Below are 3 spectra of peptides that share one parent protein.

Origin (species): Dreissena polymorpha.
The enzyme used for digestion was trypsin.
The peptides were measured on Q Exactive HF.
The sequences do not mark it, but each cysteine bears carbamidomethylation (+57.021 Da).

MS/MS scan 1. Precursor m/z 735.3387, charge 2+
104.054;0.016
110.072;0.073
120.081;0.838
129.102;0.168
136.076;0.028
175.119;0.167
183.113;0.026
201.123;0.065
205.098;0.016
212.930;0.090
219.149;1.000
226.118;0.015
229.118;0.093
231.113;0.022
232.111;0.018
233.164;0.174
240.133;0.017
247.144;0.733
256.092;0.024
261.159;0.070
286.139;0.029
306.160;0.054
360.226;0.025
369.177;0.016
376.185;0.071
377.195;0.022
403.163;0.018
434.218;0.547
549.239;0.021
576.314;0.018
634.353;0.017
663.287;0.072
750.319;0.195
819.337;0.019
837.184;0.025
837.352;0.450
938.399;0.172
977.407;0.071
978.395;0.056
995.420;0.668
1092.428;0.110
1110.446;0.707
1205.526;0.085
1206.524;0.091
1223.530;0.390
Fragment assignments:
mz,ion
175.119,y1 +R
306.160,y2 +M
377.195,y3 +A
434.218,y4 +G
549.239,y5 +D
663.287,y6 +N
750.319,y7 +S
837.352,y8 +S
938.399,y9 +T
995.420,y10 +G
1110.446,y11 +D
1223.530,y12 +L
247.144,b2 +VF
360.226,b3 +L
819.337,y8-H2O
977.407,y10-H2O
978.395,y10-NH3
1092.428,y11-H2O
1205.526,y12-H2O
219.149,a2
201.123,internal LD-CO
229.118,internal LD
233.164,internal FL-CO
261.159,internal FL
286.139,internal LDG
376.185,internal FLD
104.054,immonium M
120.081,immonium F
1206.524,y12-H2O M+1
Putative peptide: VFLDGTSSNDGAMR
Confidence: 0.99
Competing matches: nothing close

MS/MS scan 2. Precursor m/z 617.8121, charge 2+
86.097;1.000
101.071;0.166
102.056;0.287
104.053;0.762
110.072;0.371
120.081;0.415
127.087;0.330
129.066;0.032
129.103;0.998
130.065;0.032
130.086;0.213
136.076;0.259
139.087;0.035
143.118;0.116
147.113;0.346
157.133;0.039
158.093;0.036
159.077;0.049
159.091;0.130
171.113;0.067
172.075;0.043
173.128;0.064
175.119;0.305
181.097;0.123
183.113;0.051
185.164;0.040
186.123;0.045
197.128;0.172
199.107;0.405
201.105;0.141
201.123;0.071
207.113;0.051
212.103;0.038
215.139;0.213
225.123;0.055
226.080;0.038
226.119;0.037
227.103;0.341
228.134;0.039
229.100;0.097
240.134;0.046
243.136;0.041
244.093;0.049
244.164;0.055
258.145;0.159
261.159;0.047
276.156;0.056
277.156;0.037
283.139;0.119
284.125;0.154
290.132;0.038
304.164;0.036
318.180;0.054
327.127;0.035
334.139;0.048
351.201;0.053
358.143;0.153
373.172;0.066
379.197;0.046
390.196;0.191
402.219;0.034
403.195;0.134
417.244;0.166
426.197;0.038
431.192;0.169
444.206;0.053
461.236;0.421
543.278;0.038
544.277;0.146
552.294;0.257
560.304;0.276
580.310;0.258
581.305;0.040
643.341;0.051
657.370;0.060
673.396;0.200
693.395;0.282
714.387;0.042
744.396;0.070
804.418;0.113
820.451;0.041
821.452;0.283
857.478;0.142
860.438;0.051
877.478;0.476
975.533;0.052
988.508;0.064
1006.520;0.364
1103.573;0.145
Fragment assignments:
mz,ion
147.113,y1 +K
276.156,y2 +E
390.196,y3 +N
461.236,y4 +A
560.304,y5 +V
673.396,y6 +L
820.451,y7 +F
877.478,y8 +G
1006.520,y9 +E
1103.573,y10 +P
552.294,y10^2
229.100,b2 +MP
358.143,b3 +E
129.103,y1-H2O
130.086,y1-NH3
258.145,y2-H2O
373.172,y3-NH3
444.206,y4-NH3
543.278,y5-NH3
402.219,y7-NH3^2
988.508,y9-H2O
201.105,a2
143.118,internal VA-CO
171.113,internal VA
199.107,internal PE-CO
226.080,internal NE-H2O
227.103,internal PE
244.093,internal NE
261.159,internal FL
284.125,internal PEG
318.180,internal GFL
334.139,internal EGF
431.192,internal PEGF
544.277,internal PEGFL
643.341,internal PEGFLV
86.097,immonium L/I
102.056,immonium E
104.053,immonium M
120.081,immonium F
Putative peptide: MPEGFLVANEK
Confidence: 0.99
Competing matches: nothing close

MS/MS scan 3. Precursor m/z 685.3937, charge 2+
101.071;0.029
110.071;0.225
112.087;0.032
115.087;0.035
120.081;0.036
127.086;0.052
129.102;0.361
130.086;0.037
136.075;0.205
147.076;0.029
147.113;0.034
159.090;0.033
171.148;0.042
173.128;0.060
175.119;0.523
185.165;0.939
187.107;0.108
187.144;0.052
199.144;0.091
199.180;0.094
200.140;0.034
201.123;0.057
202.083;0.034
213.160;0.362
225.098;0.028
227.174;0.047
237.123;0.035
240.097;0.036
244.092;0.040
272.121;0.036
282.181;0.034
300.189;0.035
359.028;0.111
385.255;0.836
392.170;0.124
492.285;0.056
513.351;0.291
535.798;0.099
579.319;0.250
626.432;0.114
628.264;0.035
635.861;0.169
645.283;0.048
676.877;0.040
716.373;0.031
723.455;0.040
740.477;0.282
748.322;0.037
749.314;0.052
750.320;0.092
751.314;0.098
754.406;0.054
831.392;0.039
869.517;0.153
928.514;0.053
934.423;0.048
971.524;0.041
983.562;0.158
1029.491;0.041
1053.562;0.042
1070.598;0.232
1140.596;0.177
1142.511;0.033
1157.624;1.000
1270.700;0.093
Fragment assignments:
mz,ion
175.119,y1 +R
385.255,y3 +PL
513.351,y4 +K
626.432,y5 +L
740.477,y6 +N
869.517,y7 +E
983.562,y8 +N
492.285,y8^2
1070.598,y9 +S
535.798,y9^2
1157.624,y10 +S
579.319,y10^2
1270.700,y11 +L
635.861,y11^2
213.160,b2 +VL
300.189,b3 +S
723.455,y6-NH3
1053.562,y9-NH3
1140.596,y10-NH3
282.181,b3-H2O
185.165,a2
676.877,precursor-NH3^2
173.128,internal LS-CO
201.123,internal LS
202.083,internal SN
244.092,internal NE
112.087,immonium R-NH3
Putative peptide: VLSSNENLKPLR
Confidence: 0.99
Competing matches: nothing close

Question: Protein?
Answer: SAM-dependent MTase RsmB/NOP-type domain-containing protein (DPMN_169396, A0A9D4IC68).

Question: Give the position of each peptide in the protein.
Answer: VLSSNENLKPLR (132-143), MPEGFLVANEK (202-212), VFLDGTSSNDGAMR (257-270).

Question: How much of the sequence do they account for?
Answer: 37 of 721 residues; coverage 5%.